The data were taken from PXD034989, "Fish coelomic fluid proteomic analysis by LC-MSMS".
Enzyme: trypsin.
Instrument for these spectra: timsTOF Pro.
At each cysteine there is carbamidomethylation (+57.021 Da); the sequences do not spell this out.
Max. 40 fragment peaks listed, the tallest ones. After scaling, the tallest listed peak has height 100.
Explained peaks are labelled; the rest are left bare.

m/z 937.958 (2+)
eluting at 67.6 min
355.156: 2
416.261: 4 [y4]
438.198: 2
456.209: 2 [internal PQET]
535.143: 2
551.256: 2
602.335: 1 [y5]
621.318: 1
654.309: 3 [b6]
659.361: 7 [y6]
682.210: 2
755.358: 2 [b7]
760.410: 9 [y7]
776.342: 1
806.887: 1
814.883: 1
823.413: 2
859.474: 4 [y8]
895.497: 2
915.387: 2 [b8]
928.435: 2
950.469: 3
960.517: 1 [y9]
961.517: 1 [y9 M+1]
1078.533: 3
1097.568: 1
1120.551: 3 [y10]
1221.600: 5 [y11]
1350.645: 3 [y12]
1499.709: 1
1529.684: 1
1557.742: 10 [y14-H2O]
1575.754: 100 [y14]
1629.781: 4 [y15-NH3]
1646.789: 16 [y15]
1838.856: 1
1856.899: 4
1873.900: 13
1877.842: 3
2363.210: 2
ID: DLAPQETCTVTGWGAIR
Certainty: confident
Not ruled out: none
Mods: only the fixed ones
Formula: C80H127N23O27S
Monoisotopic mass: 1873.8992 Da
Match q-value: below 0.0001